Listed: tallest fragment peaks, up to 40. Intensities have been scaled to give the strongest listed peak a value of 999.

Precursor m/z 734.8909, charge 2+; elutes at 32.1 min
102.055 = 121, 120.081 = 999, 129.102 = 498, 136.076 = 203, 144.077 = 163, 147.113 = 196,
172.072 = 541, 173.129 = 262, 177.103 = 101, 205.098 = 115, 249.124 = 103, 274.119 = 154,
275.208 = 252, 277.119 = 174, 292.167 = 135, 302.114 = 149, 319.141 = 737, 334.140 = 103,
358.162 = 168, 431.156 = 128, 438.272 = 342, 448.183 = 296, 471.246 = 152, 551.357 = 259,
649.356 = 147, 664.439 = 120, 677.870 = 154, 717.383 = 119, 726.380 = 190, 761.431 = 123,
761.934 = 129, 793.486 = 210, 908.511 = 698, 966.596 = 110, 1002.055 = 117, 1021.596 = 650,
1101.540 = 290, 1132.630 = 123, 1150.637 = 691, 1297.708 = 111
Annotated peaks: y1 +K = 147.113 | y2 +K = 275.208 | y3 +Y = 438.272 | y4 +L = 551.357 | y5 +I = 664.439 | y6 +E = 793.486 | y7 +D = 908.511 | y8 +I = 1021.596 | y9 +E = 1150.637 | y10 +F = 1297.708 | y10^2 = 649.356 | y11^2 +G = 677.870 | b2 +NG = 172.072 | b3 +F = 319.141 | b4 +E = 448.183 | y1-18 = 129.102 | y9-18 = 1132.630 | b3-17 = 302.114 | b4-17 = 431.156 | a2 = 144.077 | p-17^2 = 726.380 | int GF-28 = 177.103 | int GF = 205.098 | int FE-28 = 249.124 | int FE = 277.119 | int YK = 292.167 | int GFE = 334.140 | int EID = 358.162 | int IDEI = 471.246 | immonium E = 102.055 | immonium F = 120.081 | immonium Y = 136.076
Sequence: NGFEIDEILYKK (confident)
Molecular formula: C68H105N15O21; Theoretical neutral mass: 1467.7609 Da; Precursor mass error: +4.3 ppm; Matched intensity: 87%; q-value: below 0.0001; Source protein: L-sulfolactate dehydrogenase/(S)-hydroxyglutaric acid dehydrogenase (comC, Q6LY58); Neutral mass: 1467.767 Da; Order taken from the database: none

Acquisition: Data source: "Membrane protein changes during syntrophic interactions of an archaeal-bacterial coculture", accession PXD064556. The study covers Nitratidesulfovibrio vulgaris str. Hildenborough and Methanococcus maripaludis S2. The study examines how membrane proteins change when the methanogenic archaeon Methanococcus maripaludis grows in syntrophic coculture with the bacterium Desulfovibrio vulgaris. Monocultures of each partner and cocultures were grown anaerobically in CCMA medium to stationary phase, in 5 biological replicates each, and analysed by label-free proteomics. Recorded for this sample: treatment: monoculture; material: whole cells; medium: CCMA medium, anaerobic, 37 °C; time: stationary phase. Proteins were subjected to digestion with trypsin. Acquisition details: instrument Orbitrap Exploris 480, fragmentation HCD.